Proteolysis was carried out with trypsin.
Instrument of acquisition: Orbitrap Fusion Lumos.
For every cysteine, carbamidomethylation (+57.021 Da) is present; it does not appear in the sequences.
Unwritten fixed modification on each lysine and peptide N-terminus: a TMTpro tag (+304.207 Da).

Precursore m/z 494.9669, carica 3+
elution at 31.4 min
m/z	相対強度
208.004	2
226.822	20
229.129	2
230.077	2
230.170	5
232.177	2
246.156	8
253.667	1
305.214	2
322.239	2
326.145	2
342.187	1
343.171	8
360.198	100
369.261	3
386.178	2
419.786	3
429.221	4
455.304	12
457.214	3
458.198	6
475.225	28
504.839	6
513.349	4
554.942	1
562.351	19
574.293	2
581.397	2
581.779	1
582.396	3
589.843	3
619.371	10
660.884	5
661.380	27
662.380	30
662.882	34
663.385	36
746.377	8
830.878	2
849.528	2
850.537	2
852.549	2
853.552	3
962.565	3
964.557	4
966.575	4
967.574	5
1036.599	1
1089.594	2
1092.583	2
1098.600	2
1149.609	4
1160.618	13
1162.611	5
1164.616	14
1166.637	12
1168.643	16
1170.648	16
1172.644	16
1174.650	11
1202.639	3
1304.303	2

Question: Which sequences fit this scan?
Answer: KTAVN[+0.9840]NAR (0.99)

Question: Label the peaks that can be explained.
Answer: 246.156 [y2]; 360.198 [y3]; 475.225 [y4]; 574.293 [y5]; 746.377 [y7]; 369.261 [b1++]; 419.786 [b2++]; 455.304 [b3++]; 504.839 [b4++]; 562.351 [b5++]; 619.371 [b6++]; 229.129 [y2-NH3]; 342.187 [y3-H2O]; 343.171 [y3-NH3]; 457.214 [y4-H2O]; 458.198 [y4-NH3]; 305.214 [cleaved tag]

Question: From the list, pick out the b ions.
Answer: b1, b2, b3, b4, b5 and b6.

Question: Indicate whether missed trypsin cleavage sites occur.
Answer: Yes, 1: after K1.

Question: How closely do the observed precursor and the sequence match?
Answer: Using the theoretical m/z of 494.9677, one obtains an error of -1.5 ppm.